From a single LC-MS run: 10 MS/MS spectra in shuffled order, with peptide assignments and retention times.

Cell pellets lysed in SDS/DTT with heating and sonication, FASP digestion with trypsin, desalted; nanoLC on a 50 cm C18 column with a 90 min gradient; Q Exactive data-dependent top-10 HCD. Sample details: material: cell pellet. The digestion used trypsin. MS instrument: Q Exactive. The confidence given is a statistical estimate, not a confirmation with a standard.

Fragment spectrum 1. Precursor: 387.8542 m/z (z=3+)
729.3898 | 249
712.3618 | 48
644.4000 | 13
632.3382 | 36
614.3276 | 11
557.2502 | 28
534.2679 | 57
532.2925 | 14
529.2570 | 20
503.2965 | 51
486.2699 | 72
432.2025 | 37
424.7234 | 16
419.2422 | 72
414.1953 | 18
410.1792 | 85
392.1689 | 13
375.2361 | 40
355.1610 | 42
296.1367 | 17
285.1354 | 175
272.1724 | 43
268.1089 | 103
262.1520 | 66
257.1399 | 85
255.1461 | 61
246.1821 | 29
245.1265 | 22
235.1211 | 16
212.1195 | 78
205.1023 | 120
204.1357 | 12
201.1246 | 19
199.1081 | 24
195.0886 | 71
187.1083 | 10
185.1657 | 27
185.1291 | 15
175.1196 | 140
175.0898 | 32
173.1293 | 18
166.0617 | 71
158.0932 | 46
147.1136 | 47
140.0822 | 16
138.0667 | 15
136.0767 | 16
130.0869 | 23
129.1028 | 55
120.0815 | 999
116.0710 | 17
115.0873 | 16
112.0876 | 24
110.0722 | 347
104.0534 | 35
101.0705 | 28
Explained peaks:
mz,ion
175.1196,y1
272.1724,y2
419.2422,y3
534.2679,y4
195.0886,b2
296.1367,b3
410.1792,b4
557.2502,b5
158.0932,y1-NH3
255.1461,y2-NH3
392.1689,b4-H2O
110.0722,Imm-H
112.0876,Imm-R-NH3
120.0815,Imm-F
ID: HGTNFADFPR, very strong, 99%
Further peaks fit a co-eluting peptide: FFHPEQLSR, charge 3, m/z 387.53; its peaks: y2 262.1520, y3 375.2361, b3 432.2025, y4 503.2965, b4 529.2570, y5 632.3382, y6 729.3898
RT: 34.3 min

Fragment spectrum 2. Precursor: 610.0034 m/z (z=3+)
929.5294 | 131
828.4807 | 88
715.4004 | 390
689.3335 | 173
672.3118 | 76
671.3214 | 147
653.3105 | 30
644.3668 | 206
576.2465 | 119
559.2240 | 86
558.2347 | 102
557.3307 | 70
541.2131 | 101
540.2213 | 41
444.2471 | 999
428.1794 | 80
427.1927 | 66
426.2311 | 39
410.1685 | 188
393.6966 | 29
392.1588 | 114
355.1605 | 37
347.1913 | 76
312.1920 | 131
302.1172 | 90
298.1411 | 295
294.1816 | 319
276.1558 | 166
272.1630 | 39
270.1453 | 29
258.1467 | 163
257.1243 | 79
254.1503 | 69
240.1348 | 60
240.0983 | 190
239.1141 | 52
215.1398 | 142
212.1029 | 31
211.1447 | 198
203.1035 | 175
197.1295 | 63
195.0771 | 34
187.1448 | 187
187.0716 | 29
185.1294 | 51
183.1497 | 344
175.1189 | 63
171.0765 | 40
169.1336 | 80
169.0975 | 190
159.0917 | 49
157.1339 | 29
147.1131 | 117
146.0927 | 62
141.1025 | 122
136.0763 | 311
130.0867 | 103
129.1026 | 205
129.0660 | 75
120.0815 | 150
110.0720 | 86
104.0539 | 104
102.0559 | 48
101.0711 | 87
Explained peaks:
mz,ion
147.1131,y1
276.1558,y2
347.1913,y3
444.2471,y4
557.3307,y5
644.3668,y6
715.4004,y7
828.4807,y8
929.5294,y9
257.1243,b2
576.2465,b5
689.3335,b6
129.1026,y1-H2O
130.0867,y1-NH3
258.1467,y2-H2O
426.2311,y4-H2O
239.1141,b2-H2O
240.0983,b2-NH3
427.1927,b4-H2O
428.1794,b4-NH3
558.2347,b5-H2O
559.2240,b5-NH3
671.3214,b6-H2O
672.3118,b6-NH3
101.0711,a1
141.1025,internal PA-CO
157.1339,internal LA-CO
169.0975,internal PA
183.1497,internal IP-CO
185.1294,internal LA
187.1448,internal LT-CO
197.1295,internal LT-H2O
211.1447,internal IP
215.1398,internal LT
254.1503,internal LAS-H2O
272.1630,internal LAS
294.1816,internal PLT-H2O
298.1411,internal PAE
312.1920,internal PLT
102.0559,Imm-E
104.0539,Imm-M
ID: QQSTMIPLTLASLPAEK, very strong, 99%
RT: 63.6 min

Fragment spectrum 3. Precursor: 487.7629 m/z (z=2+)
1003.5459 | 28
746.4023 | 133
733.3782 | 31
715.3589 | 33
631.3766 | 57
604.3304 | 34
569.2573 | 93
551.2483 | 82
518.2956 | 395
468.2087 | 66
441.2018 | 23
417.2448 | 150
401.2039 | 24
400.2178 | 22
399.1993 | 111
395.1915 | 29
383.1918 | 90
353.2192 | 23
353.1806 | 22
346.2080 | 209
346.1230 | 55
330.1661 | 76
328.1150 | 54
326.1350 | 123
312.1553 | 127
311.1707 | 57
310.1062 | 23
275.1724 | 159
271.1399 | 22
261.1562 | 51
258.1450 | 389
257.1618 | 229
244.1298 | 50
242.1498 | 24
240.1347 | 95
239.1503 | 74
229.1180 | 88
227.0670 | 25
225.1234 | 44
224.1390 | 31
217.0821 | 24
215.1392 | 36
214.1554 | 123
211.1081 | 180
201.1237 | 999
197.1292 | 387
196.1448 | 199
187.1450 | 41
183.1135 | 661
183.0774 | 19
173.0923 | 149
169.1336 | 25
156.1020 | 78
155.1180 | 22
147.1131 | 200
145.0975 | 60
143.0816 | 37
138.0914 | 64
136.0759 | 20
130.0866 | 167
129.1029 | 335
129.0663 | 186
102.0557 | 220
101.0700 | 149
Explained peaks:
mz,ion
147.1131,y1
275.1724,y2
346.2080,y3
417.2448,y4
518.2956,y5
631.3766,y6
746.4023,y7
229.1180,b2
129.1029,y1-H2O
130.0866,y1-NH3
257.1618,y2-H2O
258.1450,y2-NH3
400.2178,y4-NH3
211.1081,b2-H2O
326.1350,b3-H2O
102.0557,a1
201.1237,a2
143.0816,internal AA
145.0975,internal TA-CO
173.0923,internal TA
187.1450,internal IT-CO
197.1292,internal IT-H2O
215.1392,internal IT
244.1298,internal TAA
271.1399,internal AAQ
312.1553,internal DIT-H2O
330.1661,internal DIT
401.2039,internal DITA
101.0700,Imm-Q
ID: EVDITAAQK, very strong, 99%
RT: 26.1 min

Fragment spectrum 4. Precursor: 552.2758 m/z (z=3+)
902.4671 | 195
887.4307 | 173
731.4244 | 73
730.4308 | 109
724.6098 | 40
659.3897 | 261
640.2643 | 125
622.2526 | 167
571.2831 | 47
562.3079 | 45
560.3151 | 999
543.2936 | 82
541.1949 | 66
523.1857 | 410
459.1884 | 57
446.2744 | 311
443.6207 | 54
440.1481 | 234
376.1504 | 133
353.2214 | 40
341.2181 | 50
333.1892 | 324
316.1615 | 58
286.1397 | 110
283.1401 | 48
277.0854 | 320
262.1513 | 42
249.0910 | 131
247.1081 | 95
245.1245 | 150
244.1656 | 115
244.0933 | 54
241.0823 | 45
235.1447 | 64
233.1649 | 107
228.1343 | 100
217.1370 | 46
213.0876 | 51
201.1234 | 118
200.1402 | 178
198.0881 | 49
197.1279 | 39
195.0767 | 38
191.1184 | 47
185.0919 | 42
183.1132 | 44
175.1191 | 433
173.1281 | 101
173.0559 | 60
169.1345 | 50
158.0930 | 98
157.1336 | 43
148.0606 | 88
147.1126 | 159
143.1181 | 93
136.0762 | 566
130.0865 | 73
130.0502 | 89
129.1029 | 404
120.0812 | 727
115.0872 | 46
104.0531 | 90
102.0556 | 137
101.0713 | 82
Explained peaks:
mz,ion
175.1191,y1
262.1513,y2
333.1892,y3
446.2744,y4
560.3151,y5
659.3897,y6
730.4308,y7
902.4671,y9
277.0854,b2
440.1481,b3
541.1949,b4
640.2643,b5
158.0930,y1-NH3
245.1245,y2-NH3
316.1615,y3-NH3
543.2936,y5-NH3
213.0876,b2-CH4SO
376.1504,b3-CH4SO
523.1857,b4-H2O
622.2526,b5-H2O
249.0910,a2
173.0559,internal GD
173.1281,internal TV-CO
183.1132,internal TV-H2O
200.1402,internal NL-CO
201.1234,internal TV
228.1343,internal NL
244.0933,internal GDA
286.1397,internal IGD
102.0556,Imm-E
104.0531,Imm-M
136.0762,Imm-Y
ID: M[Oxidation]EYTVIGDAVNLASR, very strong, 99%
RT: 57.7 min

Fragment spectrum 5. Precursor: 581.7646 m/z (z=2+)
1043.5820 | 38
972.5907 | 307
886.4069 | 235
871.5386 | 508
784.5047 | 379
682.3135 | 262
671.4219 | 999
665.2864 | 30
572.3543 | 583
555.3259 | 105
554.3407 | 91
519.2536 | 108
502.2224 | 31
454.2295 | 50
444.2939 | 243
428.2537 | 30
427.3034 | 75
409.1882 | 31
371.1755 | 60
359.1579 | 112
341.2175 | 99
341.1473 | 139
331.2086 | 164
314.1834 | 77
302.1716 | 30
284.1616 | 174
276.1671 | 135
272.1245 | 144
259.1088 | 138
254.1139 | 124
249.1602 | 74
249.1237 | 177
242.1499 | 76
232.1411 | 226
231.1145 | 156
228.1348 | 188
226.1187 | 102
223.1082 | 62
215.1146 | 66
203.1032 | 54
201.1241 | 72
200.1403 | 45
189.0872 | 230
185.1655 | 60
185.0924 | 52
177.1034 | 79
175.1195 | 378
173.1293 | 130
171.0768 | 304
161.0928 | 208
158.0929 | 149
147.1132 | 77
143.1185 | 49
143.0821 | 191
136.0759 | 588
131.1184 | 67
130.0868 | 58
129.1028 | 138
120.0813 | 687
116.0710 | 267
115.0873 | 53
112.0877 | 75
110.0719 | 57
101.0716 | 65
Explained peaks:
mz,ion
175.1195,y1
276.1671,y2
519.2536,y4
682.3135,y5
886.4069,y7
158.0929,y1-NH3
502.2224,y4-NH3
665.2864,y5-NH3
259.1088,b2-H2O
249.1237,a2
112.0877,Imm-R-NH3
120.0813,Imm-F
136.0759,Imm-Y
ID: EFGFYNETR, very strong, 99%
Further peaks fit a co-eluting peptide: STTSLVQIVGR, charge 2, m/z 580.84; its peaks: b2 189.0872, y2 232.1411, y3 331.2086, y4 444.2939, y5 572.3543, y6 671.4219, y7 784.5047, y8 871.5386, y9 972.5907
RT: 45.1 min

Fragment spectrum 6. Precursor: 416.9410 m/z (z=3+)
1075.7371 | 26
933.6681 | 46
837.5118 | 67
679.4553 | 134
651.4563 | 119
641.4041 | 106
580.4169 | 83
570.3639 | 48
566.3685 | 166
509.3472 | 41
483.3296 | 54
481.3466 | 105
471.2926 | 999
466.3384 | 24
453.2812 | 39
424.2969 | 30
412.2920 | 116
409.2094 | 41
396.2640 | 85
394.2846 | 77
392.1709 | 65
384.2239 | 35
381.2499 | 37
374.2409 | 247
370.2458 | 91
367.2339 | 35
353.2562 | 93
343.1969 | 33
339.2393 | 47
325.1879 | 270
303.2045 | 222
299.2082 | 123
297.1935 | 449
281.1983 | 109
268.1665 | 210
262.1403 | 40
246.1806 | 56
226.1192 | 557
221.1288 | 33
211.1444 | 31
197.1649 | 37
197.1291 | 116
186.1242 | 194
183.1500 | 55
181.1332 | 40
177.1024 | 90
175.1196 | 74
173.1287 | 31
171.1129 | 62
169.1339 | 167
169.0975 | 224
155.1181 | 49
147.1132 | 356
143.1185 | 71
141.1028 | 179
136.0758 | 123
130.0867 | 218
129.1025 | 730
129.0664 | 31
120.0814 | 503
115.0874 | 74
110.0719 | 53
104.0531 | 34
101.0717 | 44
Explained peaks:
mz,ion
147.1132,y1
246.1806,y2
303.2045,y3
374.2409,y4
471.2926,y5
570.3639,y6
641.4041,y7
837.5118,y9
171.1129,b2
299.2082,b3
412.2920,b4
509.3472,b5
679.4553,b7
129.1025,y1-H2O
130.0867,y1-NH3
281.1983,b3-H2O
141.1028,b3-H2O 2+
394.2846,b4-H2O
381.2499,b8-NH3 2+
143.1185,a2
651.4563,a7
226.1192,internal PAG
268.1665,internal PVA
325.1879,internal VPAG
339.2393,internal KLP
367.2339,internal PVAV
396.2640,internal GKLP
ID: IGKLPVAVPAGVK, very strong, 99%
RT: 39.7 min

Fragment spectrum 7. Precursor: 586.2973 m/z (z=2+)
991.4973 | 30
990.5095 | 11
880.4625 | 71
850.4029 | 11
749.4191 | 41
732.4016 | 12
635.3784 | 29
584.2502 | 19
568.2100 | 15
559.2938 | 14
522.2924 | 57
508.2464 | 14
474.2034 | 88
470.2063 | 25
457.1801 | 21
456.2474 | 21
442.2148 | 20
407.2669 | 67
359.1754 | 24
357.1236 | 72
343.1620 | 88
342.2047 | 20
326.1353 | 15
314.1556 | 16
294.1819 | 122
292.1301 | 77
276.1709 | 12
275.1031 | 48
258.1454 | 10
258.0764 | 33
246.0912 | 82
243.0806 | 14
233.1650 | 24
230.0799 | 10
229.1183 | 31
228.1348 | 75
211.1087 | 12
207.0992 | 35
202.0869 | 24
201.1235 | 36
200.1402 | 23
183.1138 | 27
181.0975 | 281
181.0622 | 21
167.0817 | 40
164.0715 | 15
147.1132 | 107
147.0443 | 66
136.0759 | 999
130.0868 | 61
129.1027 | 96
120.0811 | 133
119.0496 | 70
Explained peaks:
mz,ion
147.1132,y1
294.1819,y2
407.2669,y3
522.2924,y4
635.3784,y5
749.4191,y6
880.4625,y7
292.1301,b2
129.1027,y1-H2O
130.0868,y1-NH3
276.1709,y2-H2O
732.4016,y6-NH3
990.5095,y8-H2O
991.4973,y8-NH3
275.1031,b2-NH3
200.1402,internal NL-CO
201.1235,internal LD-CO
228.1348,internal NL
229.1183,internal LD
246.0912,internal MN
342.2047,internal LDL
343.1620,internal NLD
359.1754,internal MNL
456.2474,internal NLDL
474.2034,internal MNLD
120.0811,Imm-F
136.0759,Imm-Y
ID: YQMNLDLFK, very strong, 99%
RT: 60.2 min

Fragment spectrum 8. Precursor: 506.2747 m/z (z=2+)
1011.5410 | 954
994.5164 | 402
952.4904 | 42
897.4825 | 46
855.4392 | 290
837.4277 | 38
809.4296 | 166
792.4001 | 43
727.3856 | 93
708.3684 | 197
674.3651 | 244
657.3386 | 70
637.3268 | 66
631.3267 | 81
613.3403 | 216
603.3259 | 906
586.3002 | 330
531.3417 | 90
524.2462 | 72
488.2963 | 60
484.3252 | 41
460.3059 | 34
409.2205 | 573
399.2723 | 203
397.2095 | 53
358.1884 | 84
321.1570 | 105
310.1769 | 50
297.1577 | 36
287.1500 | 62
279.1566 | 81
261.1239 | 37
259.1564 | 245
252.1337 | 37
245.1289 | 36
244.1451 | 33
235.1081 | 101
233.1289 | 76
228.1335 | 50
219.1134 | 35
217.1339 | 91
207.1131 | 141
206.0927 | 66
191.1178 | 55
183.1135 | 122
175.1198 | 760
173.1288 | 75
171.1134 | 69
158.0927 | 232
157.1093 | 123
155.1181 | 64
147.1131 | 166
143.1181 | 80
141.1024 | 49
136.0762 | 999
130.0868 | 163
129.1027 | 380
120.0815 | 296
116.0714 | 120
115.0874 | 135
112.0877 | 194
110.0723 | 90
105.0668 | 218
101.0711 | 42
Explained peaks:
mz,ion
175.1198,y1
409.2205,y3
524.2462,y4
637.3268,y5
708.3684,y6
855.4392,y7
488.2963,b4
603.3259,b5
674.3651,b6
837.4277,b7
157.1093,y1-H2O
158.0927,y1-NH3
321.1570,y2-NH3
287.1500,b2-NH3
358.1884,b3-NH3
586.3002,b5-NH3
657.3386,b6-NH3
460.3059,a4
809.4296,a7
1011.5410,prec
191.1178,internal FA-CO
207.1131,internal AY-CO
219.1134,internal FA
235.1081,internal AY
112.0877,Imm-R-NH3
120.0815,Imm-F
136.0762,Imm-Y
ID: RFALDAYR, very strong, 99%
RT: 35.4 min

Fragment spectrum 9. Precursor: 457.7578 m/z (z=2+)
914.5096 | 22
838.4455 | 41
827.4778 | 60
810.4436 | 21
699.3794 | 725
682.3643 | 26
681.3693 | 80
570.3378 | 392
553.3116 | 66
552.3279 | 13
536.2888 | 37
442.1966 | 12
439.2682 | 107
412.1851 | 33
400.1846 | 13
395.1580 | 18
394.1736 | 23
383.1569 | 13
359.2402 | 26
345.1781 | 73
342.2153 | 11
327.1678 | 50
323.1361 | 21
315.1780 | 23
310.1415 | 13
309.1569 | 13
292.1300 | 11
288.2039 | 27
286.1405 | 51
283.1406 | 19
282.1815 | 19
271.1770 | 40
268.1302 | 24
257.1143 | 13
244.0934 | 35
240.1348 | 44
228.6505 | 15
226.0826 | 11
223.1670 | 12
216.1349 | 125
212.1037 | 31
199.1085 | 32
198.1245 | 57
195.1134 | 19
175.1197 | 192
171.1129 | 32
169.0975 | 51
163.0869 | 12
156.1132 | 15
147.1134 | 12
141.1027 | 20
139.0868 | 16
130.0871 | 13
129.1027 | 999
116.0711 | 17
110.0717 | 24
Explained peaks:
mz,ion
175.1197,y1
288.2039,y2
359.2402,y3
228.6505,y4 2+
570.3378,y5
699.3794,y6
827.4778,y7
216.1349,b2
345.1781,b3
271.1770,y2-NH3
342.2153,y3-NH3
439.2682,y4-NH3
553.3116,y5-NH3
681.3693,y6-H2O
810.4436,y7-NH3
198.1245,b2-H2O
199.1085,b2-NH3
327.1678,b3-H2O
442.1966,b4-NH3
914.5096,prec
141.1027,internal PA-CO
169.0975,internal PA
212.1037,internal NP
226.0826,internal EN-H2O
244.0934,internal EN
282.1815,internal PAI
283.1406,internal NPA
412.1851,internal ENPA
ID: SKENPAIR, very strong, 99%
RT: 14.1 min

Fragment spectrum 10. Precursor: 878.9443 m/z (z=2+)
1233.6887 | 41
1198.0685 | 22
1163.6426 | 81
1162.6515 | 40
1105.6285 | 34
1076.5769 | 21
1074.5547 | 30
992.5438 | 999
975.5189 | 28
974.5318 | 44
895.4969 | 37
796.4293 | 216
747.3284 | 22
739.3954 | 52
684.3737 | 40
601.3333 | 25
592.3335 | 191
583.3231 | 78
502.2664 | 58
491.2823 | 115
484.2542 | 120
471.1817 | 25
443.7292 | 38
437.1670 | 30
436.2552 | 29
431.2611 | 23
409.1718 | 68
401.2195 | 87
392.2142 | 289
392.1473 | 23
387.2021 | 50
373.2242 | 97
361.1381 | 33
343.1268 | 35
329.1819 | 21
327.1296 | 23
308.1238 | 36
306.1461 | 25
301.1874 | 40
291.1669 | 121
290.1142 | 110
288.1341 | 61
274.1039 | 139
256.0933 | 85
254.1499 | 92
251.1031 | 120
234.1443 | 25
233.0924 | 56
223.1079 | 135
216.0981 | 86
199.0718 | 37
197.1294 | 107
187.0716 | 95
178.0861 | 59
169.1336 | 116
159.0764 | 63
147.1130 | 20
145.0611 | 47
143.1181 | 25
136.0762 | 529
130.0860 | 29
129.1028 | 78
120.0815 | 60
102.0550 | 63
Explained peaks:
mz,ion
147.1130,y1
234.1443,y2
291.1669,y3
392.2142,y4
491.2823,y5
592.3335,y6
739.3954,y7
796.4293,y8
895.4969,y9
992.5438,y10
1105.6285,y11
1162.6515,y12
1233.6887,y13
251.1031,b2
308.1238,b3
437.1670,b4
129.1028,y1-H2O
130.0860,y1-NH3
974.5318,y10-H2O
975.5189,y10-NH3
233.0924,b2-H2O
290.1142,b3-H2O
747.3284,b8-H2O
223.1079,a2
409.1718,a4
145.0611,internal SG
159.0764,internal SA
169.1336,internal PV-CO
187.0716,internal GE
197.1294,internal PV
216.0981,internal SAG
254.1499,internal PVG
256.0933,internal SGE-H2O
274.1039,internal SGE
288.1341,internal GFT-H2O
306.1461,internal GFT
329.1819,internal SAGL
361.1381,internal SGES
401.2195,internal PVGF
502.2664,internal PVGFT
601.3333,internal PVGFTV
102.0550,Imm-E
120.0815,Imm-F
136.0762,Imm-Y
ID: YSGESAGLPVGFTVTGSK, very strong, 99%
RT: 53.0 min